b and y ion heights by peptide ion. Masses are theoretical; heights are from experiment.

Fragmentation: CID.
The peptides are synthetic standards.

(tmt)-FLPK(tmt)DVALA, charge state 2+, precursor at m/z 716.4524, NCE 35
377.239 14 b1+
472.820 3 b4++
490.323 15 b2+
530.334 100 b5++
579.868 25 b6++
615.387 63 b7++
671.929 55 b8++
942.582 29 y7+
944.633 2 b4+
1055.666 10 y8+

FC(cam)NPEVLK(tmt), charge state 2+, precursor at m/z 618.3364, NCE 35
308.106 45 b2+
359.239 3 y4++
376.276 56 y1+
407.765 7 y5++
422.149 24 b3+
464.787 33 y6++
489.360 80 y2+
519.202 4 b4+
544.802 11 y7++
588.428 31 y3+
648.245 6 b5+
717.471 6 y4+
747.313 27 b6+
814.524 100 y5+
860.397 20 b7+
928.567 46 y6+

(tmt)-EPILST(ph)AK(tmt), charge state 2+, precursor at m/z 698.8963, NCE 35
358.183 3 y4++
359.213 61 b1+
376.276 46 y1+
447.313 100 y2+
456.266 3 b2+
519.794 5 y7++
569.350 21 b3+
628.327 14 y3+
682.434 46 b4+
715.359 5 y4+
769.466 12 b5+
828.443 9 y5+
941.527 12 y6+
950.480 3 b6+
1021.517 7 b7+
1038.580 48 y7+